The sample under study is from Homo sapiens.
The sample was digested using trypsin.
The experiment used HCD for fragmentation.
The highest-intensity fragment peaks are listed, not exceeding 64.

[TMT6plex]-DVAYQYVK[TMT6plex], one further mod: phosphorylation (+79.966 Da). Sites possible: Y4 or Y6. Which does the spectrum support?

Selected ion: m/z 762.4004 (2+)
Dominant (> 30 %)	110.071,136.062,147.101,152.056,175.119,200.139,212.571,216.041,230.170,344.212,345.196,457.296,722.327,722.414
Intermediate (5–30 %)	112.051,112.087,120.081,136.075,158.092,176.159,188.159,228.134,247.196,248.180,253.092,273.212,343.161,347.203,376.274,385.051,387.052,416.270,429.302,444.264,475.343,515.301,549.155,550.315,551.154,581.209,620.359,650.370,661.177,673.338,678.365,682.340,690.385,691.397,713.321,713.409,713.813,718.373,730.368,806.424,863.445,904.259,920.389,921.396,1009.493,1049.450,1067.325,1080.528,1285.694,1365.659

ion(s): b4 at 678.365, y3 at 718.373 and b5 at 806.424 | fits: Y6 | does not fit: Y4. The site is Y6, that is, [TMT6plex]-DVAYQY[Phospho]VK[TMT6plex].

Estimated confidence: secure, 99%
Matched peaks: immonium Y at 136.075; immonium Y(ph) at 216.041; intact tag at 230.170; b1 at 345.196; y1 at 376.274; a2 at 416.270; b2 at 444.264; y2 at 475.343; b3 at 515.301; a4 at 650.370; b4 at 678.365; prec-H3PO4++ at 713.409; y3 at 718.373; b5 at 806.424; y5 at 1009.493; b6 at 1049.450; y6 at 1080.528